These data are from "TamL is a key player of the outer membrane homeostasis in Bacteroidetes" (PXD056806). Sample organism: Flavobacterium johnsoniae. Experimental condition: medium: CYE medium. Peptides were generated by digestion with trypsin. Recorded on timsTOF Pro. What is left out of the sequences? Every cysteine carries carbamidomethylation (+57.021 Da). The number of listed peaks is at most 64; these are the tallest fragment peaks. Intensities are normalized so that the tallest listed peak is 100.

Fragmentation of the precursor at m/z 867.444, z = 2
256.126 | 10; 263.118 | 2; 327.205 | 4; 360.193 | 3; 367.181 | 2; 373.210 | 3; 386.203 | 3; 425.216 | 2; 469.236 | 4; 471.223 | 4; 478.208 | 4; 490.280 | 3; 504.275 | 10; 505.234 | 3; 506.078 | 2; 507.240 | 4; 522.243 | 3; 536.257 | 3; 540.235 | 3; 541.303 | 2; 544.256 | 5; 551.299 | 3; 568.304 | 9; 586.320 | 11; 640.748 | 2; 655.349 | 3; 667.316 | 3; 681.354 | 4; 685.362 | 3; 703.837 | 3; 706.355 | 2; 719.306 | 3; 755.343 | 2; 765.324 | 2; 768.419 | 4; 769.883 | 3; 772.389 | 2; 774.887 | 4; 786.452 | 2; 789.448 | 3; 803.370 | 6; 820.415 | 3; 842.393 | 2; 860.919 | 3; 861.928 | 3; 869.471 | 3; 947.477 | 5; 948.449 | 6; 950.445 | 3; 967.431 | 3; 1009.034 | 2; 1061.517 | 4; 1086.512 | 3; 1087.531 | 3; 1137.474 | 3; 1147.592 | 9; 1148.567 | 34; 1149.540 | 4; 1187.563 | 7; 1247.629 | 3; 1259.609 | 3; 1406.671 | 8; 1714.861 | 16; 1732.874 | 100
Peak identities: {"490.280": "y4", "948.449": "y8", "1061.517": "y9", "1148.567": "y10", "1247.629": "y11", "681.354": "y12++", "373.210": "b4", "586.320": "b6", "772.389": "y14-H2O++", "256.126": "b3-H2O", "469.236": "b5-H2O", "568.304": "b6-H2O", "655.349": "b7-H2O", "768.419": "b8-H2O", "386.203": "int. ATVN"}
Putative peptide: TATVNVSLEEEATQ(deam)LK
Confidence in the match: 0.85
PTMs: deamidation on Q14
Molecular formula: C73H124N18O30
Calculated monoisotopic mass: 1732.8731 Da
Matched intensity: 27%
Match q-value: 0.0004
Neutral mass: 1732.873 Da